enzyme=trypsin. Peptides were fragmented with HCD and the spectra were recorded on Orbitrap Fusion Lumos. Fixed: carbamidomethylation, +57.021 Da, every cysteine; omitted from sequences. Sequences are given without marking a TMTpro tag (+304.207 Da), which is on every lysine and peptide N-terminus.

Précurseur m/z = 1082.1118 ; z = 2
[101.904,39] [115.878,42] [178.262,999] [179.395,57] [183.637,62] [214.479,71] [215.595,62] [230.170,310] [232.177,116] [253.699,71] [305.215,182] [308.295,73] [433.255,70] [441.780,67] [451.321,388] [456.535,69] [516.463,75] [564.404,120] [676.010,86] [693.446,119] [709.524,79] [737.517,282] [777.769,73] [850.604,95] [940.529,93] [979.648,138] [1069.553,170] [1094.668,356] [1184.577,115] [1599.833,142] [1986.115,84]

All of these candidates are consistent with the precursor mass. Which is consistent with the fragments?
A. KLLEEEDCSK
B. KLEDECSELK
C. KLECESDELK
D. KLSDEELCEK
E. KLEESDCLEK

Answer: B

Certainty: almost certain
Peak assignments: 305.215 whole tag | 451.321 y1 | 564.404 y2 | 693.446 y3 | 709.524 a1 | 737.517 b1 | 850.604 b2 | 979.648 b3 | 1069.553 y6 | 1094.668 b4 | 1184.577 y7 | 1599.833 b8